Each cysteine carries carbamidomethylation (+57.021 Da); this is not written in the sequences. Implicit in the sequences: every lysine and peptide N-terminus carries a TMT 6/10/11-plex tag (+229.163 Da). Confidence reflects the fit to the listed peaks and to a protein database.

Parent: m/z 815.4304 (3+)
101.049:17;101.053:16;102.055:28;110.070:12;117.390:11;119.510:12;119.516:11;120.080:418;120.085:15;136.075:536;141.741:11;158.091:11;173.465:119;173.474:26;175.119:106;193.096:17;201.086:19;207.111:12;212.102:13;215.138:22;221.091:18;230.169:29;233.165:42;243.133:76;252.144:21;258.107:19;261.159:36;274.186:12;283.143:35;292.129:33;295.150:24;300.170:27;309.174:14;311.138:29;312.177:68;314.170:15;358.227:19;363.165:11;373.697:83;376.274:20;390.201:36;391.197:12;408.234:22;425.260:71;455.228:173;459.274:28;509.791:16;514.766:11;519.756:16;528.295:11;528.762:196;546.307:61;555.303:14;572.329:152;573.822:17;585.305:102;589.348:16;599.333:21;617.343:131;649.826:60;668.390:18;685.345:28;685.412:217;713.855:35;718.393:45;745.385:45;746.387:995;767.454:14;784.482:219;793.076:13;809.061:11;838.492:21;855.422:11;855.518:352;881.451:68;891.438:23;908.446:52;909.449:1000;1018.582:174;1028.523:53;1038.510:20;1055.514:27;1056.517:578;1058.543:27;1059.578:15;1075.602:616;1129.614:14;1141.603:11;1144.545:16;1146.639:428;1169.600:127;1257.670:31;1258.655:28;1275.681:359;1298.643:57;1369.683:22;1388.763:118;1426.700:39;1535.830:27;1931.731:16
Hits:
1) GATSAEYFLEAGYAVLFLHR (99%)
Mods: only the fixed ones
Formula: C112[13C]4H171N26[15N]O31
Monoisotopic mass: 2443.2739 Da
Intensity explained: 86%
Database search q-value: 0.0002
Protein: Phosphopantothenate-cysteine ligase-like protein (CTHT_0012610, G0S176)
Protein's organism: Chaetomium thermophilum
Neutral mass: 2443.269 Da
Peak labels:
imm(E)	102.055
imm(H)	110.070
imm(F)	120.080
imm(Y)	136.075
y1-NH3	158.091
y1	175.119
GY-CO internal	193.096
AE internal	201.086
LE-CO internal	215.138
GY internal	221.091
whole tag	230.169
FL-CO internal	233.165
LE internal	243.133
EAG internal	258.107
FL internal	261.159
YF-CO internal	283.143
AGY internal	292.129
y2-NH3	295.150
YF internal	311.138
y2	312.177
LEA internal	314.170
b2	358.227
AGYA internal	363.165
FLE internal	390.201
GYAV internal	391.197
y3-NH3	408.234
y3	425.260
b3	459.274
y8^2	509.791
b4-H2O	528.295
b4	546.307
y4-NH3	555.303
y4	572.329
y10^2	573.822
a5	589.348
b5-H2O	599.333
b5	617.343
y5-NH3	668.390
y5	685.412
a6	718.393
b6	746.387
y6-NH3	767.454
y6	784.482
y7-NH3	838.492
y7	855.518
a7	881.451
b7-H2O	891.438
b7	909.449
y8	1018.582
a8	1028.523
b8-H2O	1038.510
b8	1056.517
y9	1075.602
y10-NH3	1129.614
a9	1141.603
y10	1146.639
b9	1169.600
y11-H2O	1257.670
y11-NH3	1258.655
y11	1275.681
b10	1298.643
b11	1369.683
y12	1388.763
b12	1426.700
y13	1535.830

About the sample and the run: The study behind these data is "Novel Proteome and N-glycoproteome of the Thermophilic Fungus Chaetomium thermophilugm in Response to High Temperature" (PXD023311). Source organism: Thermochaetoides thermophila. The sample: strain: CGMCC 3.17990; material: mycelium; medium: CCM medium; time: 3 days growth; temperature: 30, 50 and 55 °C mixed in one TMT set; fraction: 3. Digested with trypsin. Note that the data were acquired on Q Exactive Plus with HCD fragmentation.